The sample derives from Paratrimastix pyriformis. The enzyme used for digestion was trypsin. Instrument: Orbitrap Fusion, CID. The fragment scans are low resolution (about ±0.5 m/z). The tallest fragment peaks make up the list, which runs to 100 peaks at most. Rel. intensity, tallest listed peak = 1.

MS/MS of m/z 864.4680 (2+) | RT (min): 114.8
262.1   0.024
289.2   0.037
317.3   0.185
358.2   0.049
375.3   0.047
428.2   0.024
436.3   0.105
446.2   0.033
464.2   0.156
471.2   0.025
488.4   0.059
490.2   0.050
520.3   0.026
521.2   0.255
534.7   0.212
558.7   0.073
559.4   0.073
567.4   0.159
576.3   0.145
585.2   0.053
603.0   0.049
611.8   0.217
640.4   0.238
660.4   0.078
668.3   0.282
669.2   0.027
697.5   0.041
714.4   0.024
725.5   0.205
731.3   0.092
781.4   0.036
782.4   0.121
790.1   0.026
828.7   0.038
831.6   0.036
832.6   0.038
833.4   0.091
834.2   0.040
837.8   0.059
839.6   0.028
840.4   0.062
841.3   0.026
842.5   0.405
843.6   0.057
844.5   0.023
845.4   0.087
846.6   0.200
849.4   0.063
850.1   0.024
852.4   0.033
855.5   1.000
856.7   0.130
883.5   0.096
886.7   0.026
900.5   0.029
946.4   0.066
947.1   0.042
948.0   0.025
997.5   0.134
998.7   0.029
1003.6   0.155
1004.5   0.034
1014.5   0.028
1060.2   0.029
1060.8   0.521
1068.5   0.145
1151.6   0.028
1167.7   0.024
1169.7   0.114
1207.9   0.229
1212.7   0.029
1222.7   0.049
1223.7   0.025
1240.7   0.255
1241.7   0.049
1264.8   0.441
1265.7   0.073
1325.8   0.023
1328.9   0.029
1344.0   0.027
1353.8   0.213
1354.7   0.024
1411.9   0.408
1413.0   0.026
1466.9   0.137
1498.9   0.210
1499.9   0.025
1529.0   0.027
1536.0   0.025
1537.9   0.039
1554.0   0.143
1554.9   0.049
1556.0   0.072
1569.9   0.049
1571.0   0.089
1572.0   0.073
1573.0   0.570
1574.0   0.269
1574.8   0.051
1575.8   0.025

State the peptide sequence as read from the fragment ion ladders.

Given a precursor m/z of 864.4680 and a charge of 2+, the neutral mass equals 1726.921 Da.

y fragments, read from the C-terminus, starting with one water and one proton (19.018):
y2 262.1: +243.1 = a gap that may be D + Q, or E + N, or G + W, or R + S (this step gives no order)
y3 375.3: +113.2 = L/I
y4 488.4: +113.1 = L/I
y5 559.4: +71.0 = A
y6 660.4: +101.0 = T
y7 731.3: +70.9 = A
y8 845.4: +114.1 = N
y10 1003.6: +158.2 = a gap that may be A + S, or G + T (this step gives no order)
y11 1060.8: +57.2 = G
y12 1207.9: +147.1 = F
y13 1264.8: +56.9 = G
y14 1411.9: +147.1 = F
Delta mass, final y ion to intact peptide (MH+): 316.0 = S with the terminal +229.16

b ladder, read from the N-terminal end, beginning with a proton (1.007):
b1 317.3: +316.3 = S with the terminal +229.16
b2 464.2: +146.9 = F
b3 521.2: +57.0 = G
b4 668.3: +147.1 = F
b5 725.5: +57.2 = G
b6 782.4: +56.9 = G
b7 883.5: +101.1 = T
b8 997.5: +114.0 = N
b9 1068.5: +71.0 = A
b10 1169.7: +101.2 = T
b11 1240.7: +71.0 = A
b12 1353.8: +113.1 = L/I
b13 1466.9: +113.1 = L/I
b14 1554.0: +87.1 = S
Going from the last b ion to the whole peptide (MH+ minus water): 155.9 = R

The matched sequence, [+229.1629]-SFGFGGTNATAILSR, has a theoretical mass of 1726.921 Da. The steps do not tell L from I, so the letters chosen there are not shown by the ladders.

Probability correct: 99%
Identified fragments: 262.1 y2, 289.2 a1, 317.3 b1, 375.3 y3, 436.3 a2, 446.2 b2-H2O, 464.2 b2, 488.4 y4, 521.2 b3, 559.4 y5, 640.4 a4, 660.4 y6, 668.3 b4, 669.2 b4+i, 714.4 y7-NH3, 725.5 b5, 731.3 y7, 782.4 b6, 845.4 y8, 855.5 precursor-H2O^2, 883.5 b7, 997.5 b8, 998.7 b8+i, 1003.6 y10, 1004.5 y10+i, 1060.8 y11, 1068.5 b9, 1151.6 b10-H2O, 1169.7 b10, 1207.9 y12, 1212.7 a11, 1222.7 b11-H2O, 1240.7 b11, 1241.7 b11+i, 1264.8 y13, 1265.7 y13+i, 1325.8 a12, 1353.8 b12, 1354.7 b12+i, 1411.9 y14, 1413.0 y14+i, 1466.9 b13, 1536.0 b14-H2O, 1554.0 b14, 1554.9 b14+i